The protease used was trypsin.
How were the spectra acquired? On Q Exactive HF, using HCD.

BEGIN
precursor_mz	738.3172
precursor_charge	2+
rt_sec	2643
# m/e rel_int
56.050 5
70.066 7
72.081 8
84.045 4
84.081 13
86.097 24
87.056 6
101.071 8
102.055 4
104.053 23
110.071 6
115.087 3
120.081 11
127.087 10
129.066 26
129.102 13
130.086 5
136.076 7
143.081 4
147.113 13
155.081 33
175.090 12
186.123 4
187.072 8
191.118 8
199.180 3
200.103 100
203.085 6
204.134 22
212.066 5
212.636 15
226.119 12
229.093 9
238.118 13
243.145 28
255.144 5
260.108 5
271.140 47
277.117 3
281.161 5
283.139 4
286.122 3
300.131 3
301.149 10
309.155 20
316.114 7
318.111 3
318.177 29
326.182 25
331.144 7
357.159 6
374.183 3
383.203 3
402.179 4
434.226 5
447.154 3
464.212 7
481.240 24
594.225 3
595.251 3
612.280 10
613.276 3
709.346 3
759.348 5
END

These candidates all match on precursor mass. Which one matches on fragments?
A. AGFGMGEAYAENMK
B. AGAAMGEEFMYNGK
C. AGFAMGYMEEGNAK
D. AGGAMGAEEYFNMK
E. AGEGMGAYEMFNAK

Option B: AGAAMGEEFMYNGK. b and y ions that find a matching peak: 2 for A, 10 for B, 2 for C, 2 for D and 2 for E.

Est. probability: 0.99
Assignments: 200.103 [b3], 271.140 [b4], 318.177 [y3], 243.145 [a4], 129.066 [b2], 481.240 [y4], 104.053 [Imm-M], 204.134 [y2], 129.102 [y1-H2O], 147.113 [y1], 84.081 [Imm-K-NH3], 175.090 [int AM-CO], 120.081 [Imm-F], 612.280 [y5], 301.149 [y3-NH3], 187.072 [int GE], 101.071 [a2], 136.076 [Imm-Y], 331.144 [int GAAM], 464.212 [y4-NH3], 316.114 [int GEE], 87.056 [Imm-N], 203.085 [int AM], 260.108 [int AMG], 759.348 [y6], 130.086 [y1-NH3], 402.179 [b5], 84.045 [Imm-E-H2O], 186.123 [y2-H2O], 143.081 [int AA], 102.055 [Imm-E], 277.117 [int EF], 595.251 [y5-NH3], 318.111 [int MGE], 447.154 [int MGEE], 374.183 [a5], 115.087 [int AA-CO]